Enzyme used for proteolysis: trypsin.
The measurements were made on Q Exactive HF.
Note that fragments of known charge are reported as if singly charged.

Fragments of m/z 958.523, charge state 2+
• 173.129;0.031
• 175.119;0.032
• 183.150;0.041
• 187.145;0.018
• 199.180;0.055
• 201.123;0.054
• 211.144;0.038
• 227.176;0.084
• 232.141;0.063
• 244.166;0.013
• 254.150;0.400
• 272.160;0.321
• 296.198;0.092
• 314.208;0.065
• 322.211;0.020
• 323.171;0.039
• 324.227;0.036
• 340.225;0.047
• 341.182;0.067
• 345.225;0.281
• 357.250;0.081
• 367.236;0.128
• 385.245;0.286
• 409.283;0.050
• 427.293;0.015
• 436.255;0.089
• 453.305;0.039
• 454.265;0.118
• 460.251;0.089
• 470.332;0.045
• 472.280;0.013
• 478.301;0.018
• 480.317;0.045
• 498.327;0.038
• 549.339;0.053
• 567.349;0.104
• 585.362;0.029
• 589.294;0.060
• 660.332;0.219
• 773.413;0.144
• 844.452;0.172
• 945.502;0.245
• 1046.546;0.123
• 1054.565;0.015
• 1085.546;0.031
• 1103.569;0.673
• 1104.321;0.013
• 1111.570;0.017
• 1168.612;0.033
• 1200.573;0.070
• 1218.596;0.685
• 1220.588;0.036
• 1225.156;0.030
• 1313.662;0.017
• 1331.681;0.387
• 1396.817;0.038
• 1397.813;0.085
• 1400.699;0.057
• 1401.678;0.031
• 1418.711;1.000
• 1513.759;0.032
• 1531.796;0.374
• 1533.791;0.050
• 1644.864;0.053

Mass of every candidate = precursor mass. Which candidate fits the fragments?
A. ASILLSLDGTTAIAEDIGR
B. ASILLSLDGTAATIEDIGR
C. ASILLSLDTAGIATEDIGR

A, ASILLSLDGTTAIAEDIGR. Matched b and y fragment ions: 19 for A, 17 for B and 15 for C.

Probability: 99%
Fragment ions: 173.129 (internal SI-CO), 175.119 (y1), 199.180 (internal IL-CO), 201.123 (internal SI), 227.176 (internal IL), 232.141 (y2), 244.166 (a3), 254.150 (b3-H2O), 272.160 (b3), 296.198 (internal SIL-H2O), 314.208 (internal SIL), 345.225 (y3), 357.250 (a4), 367.236 (b4-H2O), 385.245 (b4), 427.293 (internal SILL), 460.251 (y4), 470.332 (a5), 480.317 (b5-H2O), 498.327 (b5), 567.349 (b6-H2O), 585.362 (b6), 589.294 (y5), 660.332 (y6), 773.413 (y7), 844.452 (y8), 945.502 (y9), 1046.546 (y10), 1103.569 (y11), 1218.596 (y12), 1313.662 (y13-H2O), 1331.681 (y13), 1400.699 (y14-H2O), 1401.678 (y14-NH3), 1418.711 (y14), 1531.796 (y15)